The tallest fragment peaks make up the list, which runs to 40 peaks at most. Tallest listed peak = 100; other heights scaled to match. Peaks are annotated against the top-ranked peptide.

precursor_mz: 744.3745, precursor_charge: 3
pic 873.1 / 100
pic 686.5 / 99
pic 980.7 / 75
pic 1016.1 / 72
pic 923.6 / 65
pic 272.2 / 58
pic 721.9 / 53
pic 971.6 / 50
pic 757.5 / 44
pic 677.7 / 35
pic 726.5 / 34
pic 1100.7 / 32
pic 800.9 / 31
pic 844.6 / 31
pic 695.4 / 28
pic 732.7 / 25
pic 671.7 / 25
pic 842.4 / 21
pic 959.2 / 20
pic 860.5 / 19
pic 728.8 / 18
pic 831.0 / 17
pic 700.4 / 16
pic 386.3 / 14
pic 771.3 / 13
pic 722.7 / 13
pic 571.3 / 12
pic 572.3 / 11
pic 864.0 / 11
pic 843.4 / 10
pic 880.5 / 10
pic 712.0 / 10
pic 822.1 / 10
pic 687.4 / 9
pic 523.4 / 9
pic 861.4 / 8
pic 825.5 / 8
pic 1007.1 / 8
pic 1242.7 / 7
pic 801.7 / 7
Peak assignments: y2 (272.2), y5 (571.3), y11^2+ (686.5), y12^2+ (721.9), y13^2+ (757.5), y14^2+ (800.9), y15^2+ (844.6), y16^2+ (873.1), y18^2+ (959.2), y19^2+ (1016.1), b4 (386.3), b10 (860.5), b16^2+ (831.0), b19^2+ (980.7), y16-18^2+ (864.0), y19-18^2+ (1007.1), b8-18 (700.4), b9-18 (771.3), b10-18 (842.4), b16-18^2+ (822.1), b19-18^2+ (971.6), b10-18 isotope (843.4), b10 isotope (861.4)
Top candidate: TVNATGSSAAPGSSDK(+229.16)PSDPR
ID confidence: 0.99
Elemental formula: C88[13C]4H152N27[15N]O36 | Monoisotopic mass: 2230.1029 Da | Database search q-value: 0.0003 | Residues whose order the peaks leave open: T1-V2, P11-K16, P17-D19, P20-R21

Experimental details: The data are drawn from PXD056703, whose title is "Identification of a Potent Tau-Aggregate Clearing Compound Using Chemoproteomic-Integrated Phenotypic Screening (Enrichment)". The sample is from Homo sapiens. The digestion used trypsin. Instrument: Orbitrap Fusion Lumos (fragmentation by CID). MS2 resolution: low (0.5 m/z tolerance).